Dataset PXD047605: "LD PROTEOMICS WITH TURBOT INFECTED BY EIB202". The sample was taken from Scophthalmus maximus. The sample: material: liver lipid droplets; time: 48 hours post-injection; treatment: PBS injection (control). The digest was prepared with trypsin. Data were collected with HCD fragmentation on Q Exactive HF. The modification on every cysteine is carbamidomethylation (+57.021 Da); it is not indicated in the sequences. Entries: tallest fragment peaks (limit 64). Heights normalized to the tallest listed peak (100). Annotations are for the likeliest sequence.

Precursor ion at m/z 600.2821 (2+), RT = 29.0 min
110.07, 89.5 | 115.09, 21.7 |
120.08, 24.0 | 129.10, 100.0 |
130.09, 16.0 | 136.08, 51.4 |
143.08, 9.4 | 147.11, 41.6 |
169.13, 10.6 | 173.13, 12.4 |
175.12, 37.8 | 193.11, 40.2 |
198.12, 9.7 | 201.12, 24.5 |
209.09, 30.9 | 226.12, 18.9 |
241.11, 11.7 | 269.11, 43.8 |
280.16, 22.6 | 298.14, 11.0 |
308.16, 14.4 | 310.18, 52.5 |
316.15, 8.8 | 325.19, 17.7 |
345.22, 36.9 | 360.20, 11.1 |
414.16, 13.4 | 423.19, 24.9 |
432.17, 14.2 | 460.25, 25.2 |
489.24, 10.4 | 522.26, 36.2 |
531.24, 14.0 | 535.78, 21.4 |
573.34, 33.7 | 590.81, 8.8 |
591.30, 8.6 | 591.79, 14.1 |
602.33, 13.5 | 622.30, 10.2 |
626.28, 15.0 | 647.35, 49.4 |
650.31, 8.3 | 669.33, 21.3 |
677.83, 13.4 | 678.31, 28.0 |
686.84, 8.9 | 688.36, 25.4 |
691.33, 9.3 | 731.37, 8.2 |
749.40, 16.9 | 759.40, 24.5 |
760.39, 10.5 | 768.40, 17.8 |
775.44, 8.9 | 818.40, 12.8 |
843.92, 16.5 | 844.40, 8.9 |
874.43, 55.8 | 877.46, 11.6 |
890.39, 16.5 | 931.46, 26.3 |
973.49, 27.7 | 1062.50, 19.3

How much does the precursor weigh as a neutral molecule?
Neutral mass: 1198.550 Da; formula: (m/z − 1.00728) × 2.

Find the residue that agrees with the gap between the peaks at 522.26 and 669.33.
Gap: 147.07 | Match: phenylalanine (F) | Residue mass: 147.07

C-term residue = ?
That is lysine (K).

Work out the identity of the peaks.
147.11	y1
310.18	y2
522.26	y4
669.33	y5
768.40	y6
931.46	y7
1062.50	y8
269.11	b2
432.17	b3
531.24	b4
678.31	b5
890.39	b7
129.10	y1-H2O
130.09	y1-NH3
414.16	b3-H2O
241.11	a2
650.31	a5
110.07	immonium H
120.08	immonium F
136.08	immonium Y

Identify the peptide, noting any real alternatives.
{"HMYVFPDYK": 0.99}